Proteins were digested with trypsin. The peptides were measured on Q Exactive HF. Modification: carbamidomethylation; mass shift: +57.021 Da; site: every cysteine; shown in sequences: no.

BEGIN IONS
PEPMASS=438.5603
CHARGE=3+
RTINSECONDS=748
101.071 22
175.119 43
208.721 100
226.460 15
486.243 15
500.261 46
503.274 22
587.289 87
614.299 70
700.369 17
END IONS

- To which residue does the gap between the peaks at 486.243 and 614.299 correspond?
  Observed difference: 128.056. Matching residue: glutamine (Q). Residue mass: 128.059.

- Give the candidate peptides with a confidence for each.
  NRQSQLSSTHR
Assignment confidence: near certain, 99%

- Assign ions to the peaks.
  101.07: immonium Q
175.12: y1
486.24: b4
500.26: y4
587.29: y5
614.30: b5
700.37: y6

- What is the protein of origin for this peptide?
  Venom protein (A0A646QJ12, Hemiscolopendra marginata), residues 72 to 82.

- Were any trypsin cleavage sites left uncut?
  After R2; 1 in total.

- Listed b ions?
  b4 and b5.